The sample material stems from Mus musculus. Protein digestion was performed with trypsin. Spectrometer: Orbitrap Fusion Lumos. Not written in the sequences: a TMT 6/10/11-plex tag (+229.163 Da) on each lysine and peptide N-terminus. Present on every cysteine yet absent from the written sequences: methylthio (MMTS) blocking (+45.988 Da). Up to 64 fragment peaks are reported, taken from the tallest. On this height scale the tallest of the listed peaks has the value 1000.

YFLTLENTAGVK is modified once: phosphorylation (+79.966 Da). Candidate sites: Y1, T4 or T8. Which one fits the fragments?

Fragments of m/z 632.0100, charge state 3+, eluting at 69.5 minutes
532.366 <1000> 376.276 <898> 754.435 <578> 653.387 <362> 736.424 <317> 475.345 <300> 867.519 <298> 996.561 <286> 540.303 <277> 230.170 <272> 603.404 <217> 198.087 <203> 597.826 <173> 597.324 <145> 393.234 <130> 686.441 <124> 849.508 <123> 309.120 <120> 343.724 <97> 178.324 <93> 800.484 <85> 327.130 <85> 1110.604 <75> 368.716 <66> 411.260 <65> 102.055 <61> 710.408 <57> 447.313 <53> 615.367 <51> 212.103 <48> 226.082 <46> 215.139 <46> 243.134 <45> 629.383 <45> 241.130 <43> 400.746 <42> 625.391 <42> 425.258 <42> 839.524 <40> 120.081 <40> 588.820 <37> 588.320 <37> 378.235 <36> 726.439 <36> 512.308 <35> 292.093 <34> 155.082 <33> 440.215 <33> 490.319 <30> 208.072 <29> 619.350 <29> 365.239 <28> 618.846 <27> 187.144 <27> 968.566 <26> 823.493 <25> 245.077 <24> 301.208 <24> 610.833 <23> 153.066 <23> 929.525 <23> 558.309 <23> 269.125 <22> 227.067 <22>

T8 fits b4 at 754.435, b5 at 867.519 and b6 at 996.561; the alternative, T4, fails to. Supporting ion data: b3 at 653.387, b4 at 754.435 and b5 at 867.519. Fit: T8, not Y1. The modification is located at T8, i.e. YFLTLENT[Phospho]AGVK.

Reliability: near certain, 99%
Fragment matches: y3 532.366; y1 376.276; b4 754.435; b3 653.387; b4-18 736.424; y2 475.345; b5 867.519; b6 996.561; b2 540.303; intact tag 230.170; y4 603.404; b1 393.234; y5-98 686.441; b5-18 849.508; y5-98(2+) 343.724; y6-98 800.484; b7 1110.604; immonium E 102.055; internal LT 215.139; internal LE 243.134; y6-98(2+) 400.746; a3 625.391; a5 839.524; immonium F 120.081; a4 726.439; a2 512.308; a1 365.239; internal LT-28 187.144; a6 968.566; y7-98 929.525